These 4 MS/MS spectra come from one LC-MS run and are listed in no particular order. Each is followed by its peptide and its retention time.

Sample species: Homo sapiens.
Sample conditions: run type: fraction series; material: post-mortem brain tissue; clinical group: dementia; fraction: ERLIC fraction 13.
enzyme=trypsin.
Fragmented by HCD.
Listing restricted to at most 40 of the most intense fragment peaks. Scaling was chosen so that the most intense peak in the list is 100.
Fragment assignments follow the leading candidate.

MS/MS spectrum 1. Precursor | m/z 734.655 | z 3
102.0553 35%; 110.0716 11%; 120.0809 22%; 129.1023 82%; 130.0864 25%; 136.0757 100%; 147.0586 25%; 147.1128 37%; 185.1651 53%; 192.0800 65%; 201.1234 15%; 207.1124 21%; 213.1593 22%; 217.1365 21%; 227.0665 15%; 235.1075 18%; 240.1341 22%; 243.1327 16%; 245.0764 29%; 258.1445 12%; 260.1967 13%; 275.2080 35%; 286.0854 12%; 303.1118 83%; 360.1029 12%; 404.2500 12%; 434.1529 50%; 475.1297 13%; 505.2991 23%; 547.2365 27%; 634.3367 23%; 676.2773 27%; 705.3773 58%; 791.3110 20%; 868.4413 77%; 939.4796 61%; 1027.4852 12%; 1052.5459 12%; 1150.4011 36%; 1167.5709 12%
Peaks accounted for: y1 +K (147.11), y2 +K (275.21), y3 +E (404.25), y4 +T (505.30), y5 +E (634.34), y6 +A (705.38), y7 +Y (868.44), y8 +A (939.48), b2 +[Carbamyl]-MQ (303.11), b3 +M (434.15), b4 +L (547.24), b5 +E (676.28), b6 +D (791.31), b9 +EDD (1150.40), y1-H2O (129.10), y1-NH3 (130.09), b2-NH3 (286.09), a1 (147.06), internal AY-CO (207.11), internal ED-H2O (227.07), internal AY (235.11), internal EK-H2O (240.13), internal LE (243.13), internal ED (245.08), internal EK (258.14), internal DED (360.10), internal DEDD (475.13), imm(E) (102.06), imm(Y) (136.08)
Putative peptide: [Carbamyl]-MQMLEDEDDLAYAETEKK (confidence 99%)
Elution time: 24.3 minutes

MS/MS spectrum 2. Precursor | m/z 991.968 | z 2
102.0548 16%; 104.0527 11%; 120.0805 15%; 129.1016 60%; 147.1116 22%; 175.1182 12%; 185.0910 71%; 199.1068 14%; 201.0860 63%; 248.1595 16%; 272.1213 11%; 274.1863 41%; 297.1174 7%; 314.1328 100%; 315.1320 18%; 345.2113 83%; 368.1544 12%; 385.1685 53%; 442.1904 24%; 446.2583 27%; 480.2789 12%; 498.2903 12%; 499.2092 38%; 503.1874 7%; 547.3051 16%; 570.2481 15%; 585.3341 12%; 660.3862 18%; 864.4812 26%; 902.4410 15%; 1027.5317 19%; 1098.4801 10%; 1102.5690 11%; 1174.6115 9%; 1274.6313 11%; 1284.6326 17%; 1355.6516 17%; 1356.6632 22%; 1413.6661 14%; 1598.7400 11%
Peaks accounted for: y1 +K (147.11), y2 +T (248.16), y3 +P (345.21), y4 +T (446.26), y5 +T (547.31), y6 +L (660.39), y8 +GF (864.48), y9 +Y (1027.53), y11 +EQ (1284.63), y12 +E (1413.67), y15 +GGA (1598.74), b2 +[Acetyl]-AA (185.09), b3 +E (314.13), b4 +A (385.17), b5 +G (442.19), b6 +G (499.21), b7 +A (570.25), y1-H2O (129.10), internal TP (199.11), internal AE (201.09), internal AEA (272.12), imm(E) (102.05), imm(F) (120.08)
Putative peptide: [Acetyl]-AAEAGGAEEQYGFLTTPTK (confidence 99%)
Elution time: 35.1 minutes

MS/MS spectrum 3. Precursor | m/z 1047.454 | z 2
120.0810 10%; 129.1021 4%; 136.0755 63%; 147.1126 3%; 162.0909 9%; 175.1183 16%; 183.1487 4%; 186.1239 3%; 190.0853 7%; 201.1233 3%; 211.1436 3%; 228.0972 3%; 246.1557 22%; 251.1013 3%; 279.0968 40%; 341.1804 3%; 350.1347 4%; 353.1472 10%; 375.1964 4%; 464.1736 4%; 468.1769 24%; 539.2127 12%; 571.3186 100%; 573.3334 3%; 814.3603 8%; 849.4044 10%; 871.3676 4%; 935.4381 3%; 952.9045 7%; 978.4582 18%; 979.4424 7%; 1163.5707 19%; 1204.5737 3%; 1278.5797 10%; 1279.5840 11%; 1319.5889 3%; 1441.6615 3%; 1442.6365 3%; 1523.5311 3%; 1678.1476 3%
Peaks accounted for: y1 +R (175.12), y2 +A (246.16), y3 +E (375.20), y5 +PV (571.32), y7 +YD (849.40), y8 +E (978.46), y10 +GK (1163.57), y11 +D (1278.58), y12 +Y (1441.66), y16++ (952.90), b1 +[Acetyl]-F (190.09), b2 +Y (353.15), b3 +D (468.18), b4 +A (539.21), a1 (162.09), internal GK (186.12), internal YD-CO (251.10), internal YD (279.10), internal YDA (350.13), internal YDAN (464.17), imm(F) (120.08), imm(Y) (136.08), y11 isotope (1279.58)
Putative peptide: [Acetyl]-FYDANYDGKEYDPVEAR (confidence 99%)
Elution time: 33.0 minutes

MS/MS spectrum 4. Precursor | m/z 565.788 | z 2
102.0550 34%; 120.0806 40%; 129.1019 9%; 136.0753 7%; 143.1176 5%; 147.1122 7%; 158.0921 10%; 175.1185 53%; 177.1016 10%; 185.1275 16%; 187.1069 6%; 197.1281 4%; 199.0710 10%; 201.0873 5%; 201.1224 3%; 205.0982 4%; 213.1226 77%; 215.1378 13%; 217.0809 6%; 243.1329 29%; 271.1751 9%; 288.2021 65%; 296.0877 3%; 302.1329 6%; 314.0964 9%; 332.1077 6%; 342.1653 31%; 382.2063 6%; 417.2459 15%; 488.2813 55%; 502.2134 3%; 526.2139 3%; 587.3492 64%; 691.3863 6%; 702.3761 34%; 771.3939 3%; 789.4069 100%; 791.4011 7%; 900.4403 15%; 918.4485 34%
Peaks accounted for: y1 +R (175.12), y2 +L (288.20), y3 +E (417.25), y4 +A (488.28), y5 +V (587.35), y6 +D (702.38), y7 +S (789.41), y8 +E (918.45), b2 +[Acetyl]-GL (213.12), b3 +E (342.17), y1-NH3 (158.09), y2-NH3 (271.18), y7-H2O (771.39), y8-H2O (900.44), b5-H2O (526.21), a2 (185.13), internal ES-H2O (199.07), internal AE (201.09), internal LE-CO (215.14), internal ES (217.08), internal LE (243.13), internal SDV (302.13), internal ESD-H2O (314.10), internal ESD (332.11), imm(E) (102.06)
Putative peptide: [Acetyl]-GLESDVAELR (confidence 99%)
Elution time: 32.5 minutes